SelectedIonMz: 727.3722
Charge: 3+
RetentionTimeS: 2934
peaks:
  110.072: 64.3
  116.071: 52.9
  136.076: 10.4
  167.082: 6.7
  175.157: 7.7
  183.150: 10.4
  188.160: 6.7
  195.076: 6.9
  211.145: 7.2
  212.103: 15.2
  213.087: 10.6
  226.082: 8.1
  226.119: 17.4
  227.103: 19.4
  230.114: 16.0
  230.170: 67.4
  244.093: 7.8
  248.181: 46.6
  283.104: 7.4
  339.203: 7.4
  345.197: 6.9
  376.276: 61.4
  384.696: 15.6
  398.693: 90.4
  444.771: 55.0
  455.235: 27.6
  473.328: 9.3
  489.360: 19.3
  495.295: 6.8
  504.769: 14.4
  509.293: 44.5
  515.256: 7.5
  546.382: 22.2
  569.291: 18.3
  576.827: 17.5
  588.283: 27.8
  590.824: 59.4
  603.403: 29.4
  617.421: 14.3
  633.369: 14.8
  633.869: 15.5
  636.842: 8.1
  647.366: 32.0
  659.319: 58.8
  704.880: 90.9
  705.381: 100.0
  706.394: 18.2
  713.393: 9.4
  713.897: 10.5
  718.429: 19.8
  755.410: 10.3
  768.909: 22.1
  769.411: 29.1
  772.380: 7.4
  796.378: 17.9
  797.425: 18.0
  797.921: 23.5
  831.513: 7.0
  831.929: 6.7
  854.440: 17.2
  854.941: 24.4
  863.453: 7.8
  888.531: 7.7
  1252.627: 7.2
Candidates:
#1 [TMT6plex]-WK[TMT6plex]DEYLDQGNQTQP | 99%
Molecular formula: C91[13C]8H148N22[15N]2O31
Explained intensity: 45%
Bond coverage: 9 of 13
Neutral mass: 2179.095 Da
Stretches of unproven order: W1-D3, Q11-Q13
Fragment matches: 116.071 y1, 136.076 imm. Y, 226.119 y2-H2O, 227.103 y2-NH3, 230.170 tag ion, 444.771 b3²⁺, 509.293 b4²⁺, 590.824 b5²⁺, 647.366 b6²⁺, 704.880 b7²⁺, 705.381 b7²⁺ iso1, 768.909 b8²⁺, 769.411 b8²⁺ iso1, 797.425 b9²⁺, 797.921 b9²⁺ iso1, 854.440 b10²⁺, 854.941 b10²⁺ iso1, 888.531 b3

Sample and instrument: Protease used: trypsin.